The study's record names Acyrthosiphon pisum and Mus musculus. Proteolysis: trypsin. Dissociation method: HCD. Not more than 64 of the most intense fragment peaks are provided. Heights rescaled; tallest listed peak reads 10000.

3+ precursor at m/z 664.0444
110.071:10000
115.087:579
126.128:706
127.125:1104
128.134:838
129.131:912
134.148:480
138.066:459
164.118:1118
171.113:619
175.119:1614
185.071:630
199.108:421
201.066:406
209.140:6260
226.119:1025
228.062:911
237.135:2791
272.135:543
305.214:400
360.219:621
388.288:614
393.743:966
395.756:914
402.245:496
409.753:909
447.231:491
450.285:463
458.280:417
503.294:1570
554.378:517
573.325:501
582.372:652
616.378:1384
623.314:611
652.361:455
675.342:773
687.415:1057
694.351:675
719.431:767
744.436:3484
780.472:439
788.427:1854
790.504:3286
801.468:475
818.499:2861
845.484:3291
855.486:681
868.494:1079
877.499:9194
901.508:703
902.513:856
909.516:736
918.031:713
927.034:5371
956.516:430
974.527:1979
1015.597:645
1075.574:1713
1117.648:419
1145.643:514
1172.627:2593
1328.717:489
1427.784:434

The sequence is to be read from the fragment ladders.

A neutral mass of 1989.111 Da follows from the precursor at m/z 664.0444 with charge 3+.

The y ladder begins at 19.018 (water plus a proton) and is read from the C-terminus:
y1 175.119: +156.101 = R
y3 402.245: +227.126 = a gap that could be A + R, or L/I + N, or Q + V
y4 503.294: +101.049 = T
y5 616.378: +113.084 = L/I
y6 687.415: +71.037 = A
y7 744.436: +57.021 = G
y8 845.484: +101.048 = T
y9 974.527: +129.043 = E
y10 1075.574: +101.047 = T
y11 1172.627: +97.053 = P
y(n) 1328.717: +156.090 = a gap that could be R, or G + V
y(n) 1427.784: +99.067 = V
What is left from the last y ion to MH+: 562.33 = an unread stretch

b series (read from the N-terminus; start 1.007, a proton):
b2 237.135: +236.128 = a gap that could be H + V
b(n) 719.431: +482.296 = an unread stretch
b(n) 818.499: +99.068 = V
b(n) 1145.643: +327.144 = an unread stretch

From b 237.135, y 1427.784 and the neutral mass: 326.21 = an unread stretch
From b 719.431, y 1328.717 and the neutral mass: 57.02 = G

What the steps support is [236.128 Da][326.21 Da]VGVPTETGALT[227.126 Da]R; they leave the rest open. Each L may be isoleucine.

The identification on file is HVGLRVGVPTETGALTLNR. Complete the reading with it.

- HV: calculated 236.127, observed 236.128
- GLR: calculated 326.207, observed 326.21
- LN: calculated 227.127, observed 227.126
Peptide mass: 1989.112 Da (calculated).

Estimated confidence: 0.99
Annotation: 110.071: immonium H, 171.113: internal-GL, 175.119: y1, 199.108: internal-PT, 209.140: a2, 237.135: b2, 272.135: y2-17, 360.219: b7^2, 402.245: y3, 409.753: b8^2, 458.280: b9^2, 503.294: y4, 573.325: b11^2, 616.378: y5, 652.361: b13^2, 687.415: y6, 719.431: b7, 744.436: y7, 790.504: a8, 801.468: b8-17, 818.499: b8, 845.484: y8, 868.494: y17-18^2, 877.499: y17^2, 918.031: y18-18^2, 927.034: y18^2, 956.516: y9-18, 974.527: y9, 1075.574: y10, 1117.648: a11, 1145.643: b11, 1172.627: y11, 1328.717: y13, 1427.784: y14